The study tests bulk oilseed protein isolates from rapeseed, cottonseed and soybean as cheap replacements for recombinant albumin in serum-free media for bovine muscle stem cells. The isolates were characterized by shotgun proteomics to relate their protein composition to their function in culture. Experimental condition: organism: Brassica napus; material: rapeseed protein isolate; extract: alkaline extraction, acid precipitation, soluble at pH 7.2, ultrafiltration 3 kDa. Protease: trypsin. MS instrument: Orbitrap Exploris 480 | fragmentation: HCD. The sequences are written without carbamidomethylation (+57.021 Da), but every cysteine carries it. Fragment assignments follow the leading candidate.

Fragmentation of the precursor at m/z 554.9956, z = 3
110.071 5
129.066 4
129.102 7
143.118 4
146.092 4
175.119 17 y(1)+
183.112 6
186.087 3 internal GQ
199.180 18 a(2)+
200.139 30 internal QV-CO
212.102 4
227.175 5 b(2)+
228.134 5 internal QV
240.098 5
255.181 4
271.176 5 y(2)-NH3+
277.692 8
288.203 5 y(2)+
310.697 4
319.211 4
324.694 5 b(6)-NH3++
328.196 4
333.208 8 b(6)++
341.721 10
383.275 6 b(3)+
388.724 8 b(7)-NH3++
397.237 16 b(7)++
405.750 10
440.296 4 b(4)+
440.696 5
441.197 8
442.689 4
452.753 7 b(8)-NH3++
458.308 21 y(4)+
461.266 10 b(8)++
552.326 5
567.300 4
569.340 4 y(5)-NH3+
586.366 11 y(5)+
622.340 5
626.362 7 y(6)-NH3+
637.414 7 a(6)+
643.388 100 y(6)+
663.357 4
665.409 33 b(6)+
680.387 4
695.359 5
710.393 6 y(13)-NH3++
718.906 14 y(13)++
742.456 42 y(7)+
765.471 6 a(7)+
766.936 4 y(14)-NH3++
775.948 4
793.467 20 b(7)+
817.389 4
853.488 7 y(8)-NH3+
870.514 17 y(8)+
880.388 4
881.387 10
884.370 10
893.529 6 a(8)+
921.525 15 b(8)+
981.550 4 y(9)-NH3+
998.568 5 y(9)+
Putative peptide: LIRGPQQQVGQGIIR
Posterior probability: 0.99
Precursor mass error: -2.4 ppm
Explained intensity: 75%
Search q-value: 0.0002
Source protein: (rape) hypothetical protein (BnaA01g24560D, A0A078H9R3)
Residues: 220-234
Species: Brassica napus
Residues the ladder does not order: P5-Q6, G12-I13